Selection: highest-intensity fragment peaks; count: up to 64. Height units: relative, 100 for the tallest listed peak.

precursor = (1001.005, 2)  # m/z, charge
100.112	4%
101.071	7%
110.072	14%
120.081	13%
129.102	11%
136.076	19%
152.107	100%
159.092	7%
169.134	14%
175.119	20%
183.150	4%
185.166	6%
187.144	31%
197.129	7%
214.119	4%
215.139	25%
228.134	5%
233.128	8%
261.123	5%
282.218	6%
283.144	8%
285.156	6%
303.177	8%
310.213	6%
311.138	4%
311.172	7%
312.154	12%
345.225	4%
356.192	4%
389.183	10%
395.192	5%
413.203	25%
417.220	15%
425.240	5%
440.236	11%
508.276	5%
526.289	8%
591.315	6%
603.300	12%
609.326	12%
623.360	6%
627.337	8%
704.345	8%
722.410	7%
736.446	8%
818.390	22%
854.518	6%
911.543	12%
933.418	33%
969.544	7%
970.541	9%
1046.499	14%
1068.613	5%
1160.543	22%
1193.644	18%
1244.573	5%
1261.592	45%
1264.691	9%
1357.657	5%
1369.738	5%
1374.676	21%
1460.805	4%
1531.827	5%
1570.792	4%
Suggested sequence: TLTDK[Crotonyl]LTNIDNTWNQR, 99%
Elemental formula: C86H137N25O30; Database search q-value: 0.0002; Source protein: Uncharacterized protein YgiM (ygiM, P0ADU0); Protein positions: 104-119; Organism: Escherichia coli; Observed mass: 1999.995 Da; Order not shown by the fragments: T1-L2, T3-D4
Annotation:
100.112	4% unassigned
101.071	7% imm(Q)
110.072	14% unassigned
120.081	13% unassigned
129.102	11% unassigned
136.076	19% unassigned
152.107	100% unassigned
159.092	7% imm(W)
169.134	14% unassigned
175.119	20% y1
183.150	4% unassigned
185.166	6% unassigned
187.144	31% a2
197.129	7% b2-18
214.119	4% unassigned
215.139	25% b2
228.134	5% int. NI
233.128	8% unassigned
261.123	5% unassigned
282.218	6% int. K[Crotonyl]L-28
283.144	8% unassigned
285.156	6% unassigned
303.177	8% y2
310.213	6% int. K[Crotonyl]L
311.138	4% unassigned
311.172	7% unassigned
312.154	12% int. DK[Crotonyl]
345.225	4% unassigned
356.192	4% unassigned
389.183	10% unassigned
395.192	5% unassigned
413.203	25% b4-18
417.220	15% y3
425.240	5% int. DK[Crotonyl]L
440.236	11% unassigned
508.276	5% unassigned
526.289	8% b9-17^2
591.315	6% unassigned
603.300	12% y4
609.326	12% b5-18
623.360	6% unassigned
627.337	8% b5
704.345	8% y5
722.410	7% b6-18
736.446	8% unassigned
818.390	22% y6
854.518	6% unassigned
911.543	12% unassigned
933.418	33% y7
969.544	7% unassigned
970.541	9% unassigned
1046.499	14% y8
1068.613	5% unassigned
1160.543	22% y9
1193.644	18% unassigned
1244.573	5% y10-17
1261.592	45% y10
1264.691	9% unassigned
1357.657	5% y11-17
1369.738	5% unassigned
1374.676	21% y11
1460.805	4% unassigned
1531.827	5% unassigned
1570.792	4% y12

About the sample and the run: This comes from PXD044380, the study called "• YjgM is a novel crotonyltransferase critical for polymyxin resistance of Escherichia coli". Sample species: Escherichia coli. Recorded for this sample: material: whole-cell protein; genotype: wild type; extract: crotonyl-lysine peptide enrichment. The digestion used trypsin. Precursors were fragmented using HCD; instrument: Q Exactive.